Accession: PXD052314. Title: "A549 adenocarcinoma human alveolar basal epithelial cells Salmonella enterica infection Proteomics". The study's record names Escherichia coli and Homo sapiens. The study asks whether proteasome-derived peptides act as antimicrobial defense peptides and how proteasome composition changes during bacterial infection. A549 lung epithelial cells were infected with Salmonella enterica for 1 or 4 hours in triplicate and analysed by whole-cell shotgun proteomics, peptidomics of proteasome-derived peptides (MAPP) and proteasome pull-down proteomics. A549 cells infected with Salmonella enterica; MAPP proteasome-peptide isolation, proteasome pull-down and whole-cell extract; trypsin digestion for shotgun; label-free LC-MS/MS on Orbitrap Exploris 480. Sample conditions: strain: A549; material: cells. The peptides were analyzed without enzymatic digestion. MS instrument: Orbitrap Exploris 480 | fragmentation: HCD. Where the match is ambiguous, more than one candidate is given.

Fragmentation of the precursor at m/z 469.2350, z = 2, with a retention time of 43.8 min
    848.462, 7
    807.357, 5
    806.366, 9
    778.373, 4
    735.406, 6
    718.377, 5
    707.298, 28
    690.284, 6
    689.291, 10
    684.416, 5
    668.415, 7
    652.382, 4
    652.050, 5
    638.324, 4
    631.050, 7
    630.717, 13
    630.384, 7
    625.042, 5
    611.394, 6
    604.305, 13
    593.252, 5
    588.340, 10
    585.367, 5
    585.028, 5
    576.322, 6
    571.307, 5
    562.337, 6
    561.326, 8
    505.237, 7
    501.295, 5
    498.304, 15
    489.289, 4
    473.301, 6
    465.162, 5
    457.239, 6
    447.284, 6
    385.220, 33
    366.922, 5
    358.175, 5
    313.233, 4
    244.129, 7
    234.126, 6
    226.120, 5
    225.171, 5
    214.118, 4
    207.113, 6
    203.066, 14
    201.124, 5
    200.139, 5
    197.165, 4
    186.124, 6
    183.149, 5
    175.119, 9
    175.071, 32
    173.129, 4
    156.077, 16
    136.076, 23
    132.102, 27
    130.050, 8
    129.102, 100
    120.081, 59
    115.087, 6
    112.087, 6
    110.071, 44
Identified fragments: {"132.102": "y1", "473.301": "y4", "588.340": "y5", "735.406": "y6", "203.066": "b2", "465.162": "b4", "593.252": "b5", "707.298": "b6", "806.366": "b7", "571.307": "y5-NH3", "718.377": "y6-NH3", "689.291": "b6-H2O", "690.284": "b6-NH3", "175.071": "a2", "778.373": "a7", "457.239": "int. DKNV", "505.237": "int. FDKN", "120.081": "immonium F"}
Assignment: DSFDKNVL, high
PTMs: none
Calculated monoisotopic mass: 936.4553 Da
Precursor mass error: +0.2 ppm
Explained intensity: 34%
Cleavages seen: 6 of 7
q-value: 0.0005
Source protein: Protein disulfide-isomerase A6 (PDIA6, Q15084)
Protein positions: 168-175
Taxon: Homo sapiens
Measured neutral mass: 936.455 Da